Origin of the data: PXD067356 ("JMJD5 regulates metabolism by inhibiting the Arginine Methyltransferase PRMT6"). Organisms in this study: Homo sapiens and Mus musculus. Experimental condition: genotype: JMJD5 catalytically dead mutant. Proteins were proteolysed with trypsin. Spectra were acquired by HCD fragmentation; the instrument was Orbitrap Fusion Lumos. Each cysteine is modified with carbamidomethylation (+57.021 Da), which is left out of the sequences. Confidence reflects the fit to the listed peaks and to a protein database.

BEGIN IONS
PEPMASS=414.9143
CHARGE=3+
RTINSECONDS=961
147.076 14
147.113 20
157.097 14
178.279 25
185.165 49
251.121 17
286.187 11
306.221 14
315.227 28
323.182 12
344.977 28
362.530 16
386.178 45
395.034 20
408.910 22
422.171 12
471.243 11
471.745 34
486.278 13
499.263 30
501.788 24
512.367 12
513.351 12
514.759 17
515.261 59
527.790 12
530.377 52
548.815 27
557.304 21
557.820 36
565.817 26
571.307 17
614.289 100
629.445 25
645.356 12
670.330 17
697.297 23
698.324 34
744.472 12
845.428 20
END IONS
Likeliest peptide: DRNLDVVRKK
P(correct): 0.99
PTMs: none; Mass error: +0.5 ppm; Share of listed intensity explained: 39%; Measured neutral mass: 1241.721 Da; Residues the ladder does not order: D1-N3, V7-K9
Matched peaks:
y1	147.113
y5(2+)	315.227
b3	386.178
prec-18(3+)	408.910
b4	499.263
y4-18	512.367
y4-17	513.351
y4	530.377
b9(2+)	548.815
b5	614.289
y5	629.445
y6	744.472